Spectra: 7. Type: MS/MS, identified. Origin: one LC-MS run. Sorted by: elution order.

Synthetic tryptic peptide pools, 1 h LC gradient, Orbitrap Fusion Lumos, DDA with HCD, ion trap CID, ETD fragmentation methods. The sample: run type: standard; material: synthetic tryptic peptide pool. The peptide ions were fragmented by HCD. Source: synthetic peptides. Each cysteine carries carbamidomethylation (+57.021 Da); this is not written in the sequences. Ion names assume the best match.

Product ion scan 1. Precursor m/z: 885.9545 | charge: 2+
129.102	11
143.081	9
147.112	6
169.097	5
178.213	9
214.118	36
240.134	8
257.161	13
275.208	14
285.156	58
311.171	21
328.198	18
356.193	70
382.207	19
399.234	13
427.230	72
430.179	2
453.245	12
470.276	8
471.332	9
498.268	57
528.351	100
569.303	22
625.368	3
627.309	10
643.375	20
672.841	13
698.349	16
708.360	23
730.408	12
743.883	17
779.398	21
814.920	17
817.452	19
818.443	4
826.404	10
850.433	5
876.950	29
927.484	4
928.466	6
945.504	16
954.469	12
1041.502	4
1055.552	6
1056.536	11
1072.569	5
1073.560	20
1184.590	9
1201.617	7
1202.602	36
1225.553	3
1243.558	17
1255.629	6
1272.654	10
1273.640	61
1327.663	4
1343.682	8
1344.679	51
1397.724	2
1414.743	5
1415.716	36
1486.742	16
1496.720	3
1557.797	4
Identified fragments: 147.112 y1; 275.208 y2; 471.332 y4; 528.351 y5; 643.375 y6; 730.408 y7; 817.452 y8; 945.504 y9; 1073.560 y10; 1202.602 y11; 1273.640 y12; 1344.679 y13; 672.841 y13++; 1415.716 y14; 708.360 y14++; 1486.742 y15; 743.883 y15++; 1557.797 y16; 779.398 y16++; 814.920 y17++; 850.433 y18++; 143.081 b2; 214.118 b3; 285.156 b4; 356.193 b5; 427.230 b6; 498.268 b7; 569.303 b8; 698.349 b9; 826.404 b10; 954.469 b11; 1041.502 b12; 1243.558 b14; 129.102 y1-H2O; 927.484 y9-H2O; 928.466 y9-NH3; 1055.552 y10-H2O; 1056.536 y10-NH3; 1184.590 y11-H2O; 1255.629 y12-H2O; 1327.663 y13-NH3; 1225.553 b14-H2O; 257.161 a4; 328.198 a5; 399.234 a6; 470.276 a7; 876.950 prec-H2O++; 818.443 y8 isotope
Best candidate: AAAAAAAAEQQSSN(+0.98)GPVKK
Probability: 99%
Other contenders: none

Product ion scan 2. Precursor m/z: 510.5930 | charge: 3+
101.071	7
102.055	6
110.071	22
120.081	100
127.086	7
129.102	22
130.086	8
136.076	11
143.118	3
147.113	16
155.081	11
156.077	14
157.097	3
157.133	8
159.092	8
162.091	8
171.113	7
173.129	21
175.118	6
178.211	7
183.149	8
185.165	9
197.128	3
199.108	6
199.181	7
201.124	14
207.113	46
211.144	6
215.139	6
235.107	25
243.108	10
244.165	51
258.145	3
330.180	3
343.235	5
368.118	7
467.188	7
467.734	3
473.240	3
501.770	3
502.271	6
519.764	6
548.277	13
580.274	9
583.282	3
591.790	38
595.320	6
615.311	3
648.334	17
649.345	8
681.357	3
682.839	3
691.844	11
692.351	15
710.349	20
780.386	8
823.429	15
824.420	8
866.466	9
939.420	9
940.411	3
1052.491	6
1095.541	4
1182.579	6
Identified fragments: 147.113 y1; 244.165 y2; 343.235 y3; 595.320 y5; 710.349 y6; 823.429 y7; 519.764 y9++; 1095.541 y10; 548.277 y10++; 1182.579 y11; 591.790 y11++; 648.334 y12++; 691.844 y13++; 235.107 b2; 129.102 y1-H2O; 130.086 y1-NH3; 467.734 y8-NH3++; 583.282 y11-NH3++; 682.839 y13-H2O++; 330.180 b3-H2O; 207.113 a2; 173.129 int. SL-CO; 197.128 int. VP; 201.124 int. SL; 258.145 int. LSG; 368.118 int. DDH; 467.188 int. DDHV; 101.071 Q immonium; 110.071 H immonium; 120.081 F immonium; 692.351 y13++ isotope; 824.420 y7 isotope
Best candidate: FSLSGSQIDDHVPK
Probability: 99%
Other contenders: none

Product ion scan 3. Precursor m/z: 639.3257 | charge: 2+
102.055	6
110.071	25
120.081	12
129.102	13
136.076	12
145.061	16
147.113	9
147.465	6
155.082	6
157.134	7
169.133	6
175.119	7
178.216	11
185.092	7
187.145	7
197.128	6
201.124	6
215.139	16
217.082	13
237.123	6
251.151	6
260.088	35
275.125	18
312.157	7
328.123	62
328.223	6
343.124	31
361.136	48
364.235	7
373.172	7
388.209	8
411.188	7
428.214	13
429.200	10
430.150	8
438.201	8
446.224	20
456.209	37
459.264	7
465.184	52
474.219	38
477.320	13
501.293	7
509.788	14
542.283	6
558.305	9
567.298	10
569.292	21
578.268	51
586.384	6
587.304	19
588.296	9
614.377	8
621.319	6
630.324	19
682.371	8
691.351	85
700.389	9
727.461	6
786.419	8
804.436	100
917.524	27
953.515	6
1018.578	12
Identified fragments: 328.123 y3; 465.184 y4; 578.268 y5; 691.351 y6; 804.436 y7; 917.524 y8; 459.264 y8++; 509.788 y9++; 567.298 y10++; 145.061 b2; 260.088 b3; 361.136 b4; 474.219 b5; 587.304 b6; 700.389 b7; 786.419 y7-H2O; 343.124 b4-H2O; 456.209 b5-H2O; 569.292 b6-H2O; 682.371 b7-H2O; 446.224 a5; 630.324 prec-H2O++; 187.145 int. TL-CO; 197.128 int. TL-H2O; 215.139 int. TL; 217.082 int. DT; 251.151 int. LH; 275.125 int. HH; 328.223 int. TLL; 364.235 int. LLH; 388.209 int. LHH; 477.320 int. LLLH; 501.293 int. LLHH; 110.071 H immonium
Best candidate: SGDTLLLLHHGD
Probability: 90%
Other contenders: none

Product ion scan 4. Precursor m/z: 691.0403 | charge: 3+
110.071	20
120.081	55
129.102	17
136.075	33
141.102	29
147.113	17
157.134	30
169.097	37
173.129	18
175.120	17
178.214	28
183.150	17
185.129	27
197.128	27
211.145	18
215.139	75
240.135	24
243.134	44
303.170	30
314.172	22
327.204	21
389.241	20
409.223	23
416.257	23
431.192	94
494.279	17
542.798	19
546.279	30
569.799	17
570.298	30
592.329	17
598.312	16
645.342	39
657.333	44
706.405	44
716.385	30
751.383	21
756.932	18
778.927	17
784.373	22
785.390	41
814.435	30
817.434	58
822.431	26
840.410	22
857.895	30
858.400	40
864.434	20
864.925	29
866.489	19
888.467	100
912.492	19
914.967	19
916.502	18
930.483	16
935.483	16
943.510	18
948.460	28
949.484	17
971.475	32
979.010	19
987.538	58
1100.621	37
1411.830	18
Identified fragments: 175.120 y1; 409.223 y3; 546.279 y4; 645.342 y5; 716.385 y6; 817.434 y7; 888.467 y8; 987.538 y9; 494.279 y9++; 1100.621 y10; 1411.830 y13; 706.405 y13++; 756.932 y14++; 916.502 y17++; 169.097 b2; 240.135 b3; 858.400 b9; 971.475 b10; 943.510 y18-NH3++; 840.410 b9-H2O; 141.102 a2; 197.128 int. TI-H2O; 215.139 int. TI; 110.071 H immonium; 136.075 Y immonium
Best candidate: APATMSTPTILVATAVHAYR
Probability: 99%
Other contenders: none

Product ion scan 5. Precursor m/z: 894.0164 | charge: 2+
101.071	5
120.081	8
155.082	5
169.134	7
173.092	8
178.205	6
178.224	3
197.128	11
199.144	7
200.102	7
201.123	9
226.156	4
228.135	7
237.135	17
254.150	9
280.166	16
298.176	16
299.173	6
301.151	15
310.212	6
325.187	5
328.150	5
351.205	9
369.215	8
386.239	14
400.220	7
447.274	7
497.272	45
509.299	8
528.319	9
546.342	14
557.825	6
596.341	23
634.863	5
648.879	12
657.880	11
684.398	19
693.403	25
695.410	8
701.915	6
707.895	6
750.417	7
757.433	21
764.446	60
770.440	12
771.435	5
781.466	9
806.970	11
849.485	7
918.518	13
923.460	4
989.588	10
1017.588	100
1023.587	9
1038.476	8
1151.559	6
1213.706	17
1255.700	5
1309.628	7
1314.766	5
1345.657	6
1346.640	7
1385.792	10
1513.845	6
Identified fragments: 770.440 y8; 1023.587 y11; 237.135 b2; 447.274 b4; 546.342 b5; 693.403 b6; 764.446 b7; 918.518 b9; 1017.588 b10; 509.299 b10++; 557.825 b11++; 1213.706 b12; 1314.766 b13; 657.880 b13++; 1385.792 b14; 1513.845 b15; 757.433 b15++; 806.970 b16++; 528.319 b5-H2O; 648.879 b13-H2O++; 684.398 b14-H2O++; 989.588 a10; 155.082 int. PG; 169.134 int. VP-CO; 173.092 int. TA; 197.128 int. VP; 199.144 int. VV; 200.102 int. AQ; 201.123 int. VT; 228.135 int. QV; 254.150 int. PGV; 280.166 int. PVT-H2O; 298.176 int. PVT; 299.173 int. AQV; 301.151 int. TAQ; 310.212 int. PLV; 325.187 int. APGV; 351.205 int. PGVP; 369.215 int. PVTA; 400.220 int. VTAQ; 497.272 int. PVTAQ; 596.341 int. PVTAQV; 101.071 Q immonium; 120.081 F immonium; 771.435 y8 isotope
Best candidate: VHPLVFAPGVPVTAQVVG
Probability: 99%
Other contenders: none

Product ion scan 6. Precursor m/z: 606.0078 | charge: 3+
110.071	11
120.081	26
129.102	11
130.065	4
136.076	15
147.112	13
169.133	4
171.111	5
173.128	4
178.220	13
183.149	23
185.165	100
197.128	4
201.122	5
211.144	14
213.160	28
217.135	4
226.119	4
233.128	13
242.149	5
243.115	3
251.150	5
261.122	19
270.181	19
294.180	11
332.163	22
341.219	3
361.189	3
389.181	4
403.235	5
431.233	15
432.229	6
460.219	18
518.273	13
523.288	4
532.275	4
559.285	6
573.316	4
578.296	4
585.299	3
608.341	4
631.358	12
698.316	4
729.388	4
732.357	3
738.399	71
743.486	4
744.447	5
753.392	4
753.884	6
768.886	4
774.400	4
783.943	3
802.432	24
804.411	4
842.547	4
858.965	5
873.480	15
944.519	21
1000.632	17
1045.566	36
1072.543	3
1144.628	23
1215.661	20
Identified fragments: 147.112 y1; 294.180 y2; 431.233 y3; 518.273 y4; 631.358 y5; 744.447 y6; 873.480 y7; 944.519 y8; 1045.566 y9; 523.288 y9++; 1144.628 y10; 1215.661 y11; 608.341 y11++; 738.399 y13++; 802.432 y15++; 858.965 y16++; 213.160 b2; 270.181 b3; 341.219 b4; 129.102 y1-H2O; 729.388 y13-H2O++; 185.165 a2; 171.111 int. IG; 173.128 int. VT-CO; 201.122 int. VT; 226.119 int. GAP; 233.128 int. PY-CO; 242.149 int. IGA; 261.122 int. PY; 332.163 int. APY; 389.181 int. GAPY; 532.275 int. PYAVT; 110.071 H immonium; 120.081 F immonium; 136.076 Y immonium; 432.229 y3 isotope
Best candidate: VIGAPYAVTAELLSHFK
Probability: 99%
Other contenders: none

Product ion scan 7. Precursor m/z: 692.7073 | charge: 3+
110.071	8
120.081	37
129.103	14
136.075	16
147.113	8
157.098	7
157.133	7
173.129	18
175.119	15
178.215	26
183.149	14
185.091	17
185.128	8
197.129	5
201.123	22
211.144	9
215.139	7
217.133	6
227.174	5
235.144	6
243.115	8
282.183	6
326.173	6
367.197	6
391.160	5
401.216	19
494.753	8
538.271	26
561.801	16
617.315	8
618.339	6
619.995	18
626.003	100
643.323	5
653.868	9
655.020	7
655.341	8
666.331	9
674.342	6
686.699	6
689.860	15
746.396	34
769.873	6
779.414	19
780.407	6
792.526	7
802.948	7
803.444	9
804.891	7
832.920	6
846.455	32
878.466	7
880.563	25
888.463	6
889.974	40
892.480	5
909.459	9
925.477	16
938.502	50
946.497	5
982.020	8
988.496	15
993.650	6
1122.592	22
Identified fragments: 175.119 y1; 401.216 y3; 538.271 y4; 666.331 y5; 779.414 y6; 1122.592 y9; 561.801 y9++; 618.339 y10++; 653.868 y11++; 746.396 y13++; 802.948 y14++; 946.497 y17++; 185.091 b2; 878.466 b17-NH3++; 157.098 a2; 686.699 prec-H2O+++; 110.071 H immonium; 780.407 y6 isotope; 803.444 y14++ isotope
Best candidate: SPSSLIGQALTEILQHPER
Probability: 98%
Other contenders: none